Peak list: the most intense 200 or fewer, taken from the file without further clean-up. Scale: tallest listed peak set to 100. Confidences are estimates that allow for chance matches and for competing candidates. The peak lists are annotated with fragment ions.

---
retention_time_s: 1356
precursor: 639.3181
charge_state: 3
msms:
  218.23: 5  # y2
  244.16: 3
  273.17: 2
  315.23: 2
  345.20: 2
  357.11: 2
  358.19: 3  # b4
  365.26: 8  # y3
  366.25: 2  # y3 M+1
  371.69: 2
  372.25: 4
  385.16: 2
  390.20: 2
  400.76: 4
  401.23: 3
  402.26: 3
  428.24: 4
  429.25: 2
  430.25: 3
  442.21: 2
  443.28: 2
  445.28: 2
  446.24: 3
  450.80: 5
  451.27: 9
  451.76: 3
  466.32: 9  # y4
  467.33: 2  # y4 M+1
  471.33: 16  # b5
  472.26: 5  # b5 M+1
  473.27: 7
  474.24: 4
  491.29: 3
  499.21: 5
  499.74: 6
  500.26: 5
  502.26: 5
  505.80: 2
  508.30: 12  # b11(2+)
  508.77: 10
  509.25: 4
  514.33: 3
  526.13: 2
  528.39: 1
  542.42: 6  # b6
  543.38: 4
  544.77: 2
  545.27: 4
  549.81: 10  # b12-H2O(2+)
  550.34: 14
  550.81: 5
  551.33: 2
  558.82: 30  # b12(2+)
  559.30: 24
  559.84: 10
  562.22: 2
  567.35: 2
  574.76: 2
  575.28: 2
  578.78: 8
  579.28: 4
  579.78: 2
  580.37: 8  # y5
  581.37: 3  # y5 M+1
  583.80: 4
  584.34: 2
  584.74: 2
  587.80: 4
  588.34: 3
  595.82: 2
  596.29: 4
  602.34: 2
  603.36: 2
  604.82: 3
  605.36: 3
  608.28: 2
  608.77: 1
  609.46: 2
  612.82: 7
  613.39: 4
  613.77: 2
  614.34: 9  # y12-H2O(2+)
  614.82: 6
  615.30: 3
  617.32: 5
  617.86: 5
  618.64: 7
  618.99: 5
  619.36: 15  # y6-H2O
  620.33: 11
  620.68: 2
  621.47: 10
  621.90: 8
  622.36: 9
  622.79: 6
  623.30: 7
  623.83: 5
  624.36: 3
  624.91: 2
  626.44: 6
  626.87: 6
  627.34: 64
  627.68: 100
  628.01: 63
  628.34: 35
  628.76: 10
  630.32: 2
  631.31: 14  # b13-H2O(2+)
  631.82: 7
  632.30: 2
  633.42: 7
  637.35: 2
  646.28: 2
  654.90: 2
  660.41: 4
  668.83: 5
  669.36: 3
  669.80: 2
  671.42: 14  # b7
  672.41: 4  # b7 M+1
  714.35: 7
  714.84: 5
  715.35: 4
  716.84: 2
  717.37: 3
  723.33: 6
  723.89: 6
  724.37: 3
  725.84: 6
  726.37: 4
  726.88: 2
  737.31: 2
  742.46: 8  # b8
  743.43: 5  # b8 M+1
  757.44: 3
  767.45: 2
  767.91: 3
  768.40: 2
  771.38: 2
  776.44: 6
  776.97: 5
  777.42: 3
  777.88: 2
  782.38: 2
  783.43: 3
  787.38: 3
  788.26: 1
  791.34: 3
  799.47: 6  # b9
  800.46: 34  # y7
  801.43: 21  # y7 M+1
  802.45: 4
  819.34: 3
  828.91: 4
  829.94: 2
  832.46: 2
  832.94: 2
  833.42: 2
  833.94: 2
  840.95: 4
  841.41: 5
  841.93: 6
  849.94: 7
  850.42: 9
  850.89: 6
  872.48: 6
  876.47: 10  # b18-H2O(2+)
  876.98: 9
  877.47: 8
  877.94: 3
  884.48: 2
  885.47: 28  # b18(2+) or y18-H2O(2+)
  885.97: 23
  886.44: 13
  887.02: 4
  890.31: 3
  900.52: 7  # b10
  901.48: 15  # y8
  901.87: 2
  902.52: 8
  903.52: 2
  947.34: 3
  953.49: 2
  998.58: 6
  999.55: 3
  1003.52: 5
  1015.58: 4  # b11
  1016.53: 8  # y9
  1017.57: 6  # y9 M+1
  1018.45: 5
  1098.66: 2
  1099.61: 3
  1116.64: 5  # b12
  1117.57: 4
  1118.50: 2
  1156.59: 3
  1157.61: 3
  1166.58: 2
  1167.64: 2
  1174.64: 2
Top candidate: KSAAIAEAGTDTYGNTFAK
Chance of being right: 99%
Could also be: none
PTMs: none
Formula: C83H130N22O30
Precursor mass error: +0.1 ppm
Explained intensity: 26%
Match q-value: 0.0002
Protein: Acetate kinase (ackA, B7GSX6)

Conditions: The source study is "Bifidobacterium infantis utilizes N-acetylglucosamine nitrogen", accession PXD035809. The study covers Bifidobacterium longum subsp. infantis and Bifidobacterium longum subsp. infantis ATCC 15697 = JCM 1222 = DSM 20088. Sample details: strain: ATCC 15697 (UMA 272); material: cells; medium: modified MRS with L-cysteine 0.03% only; time: mid-exponential phase. The peptides come from proteins digested with trypsin. Instrument = Orbitrap Fusion. Fragments were measured at unit resolution, so match them within 0.5 m/z.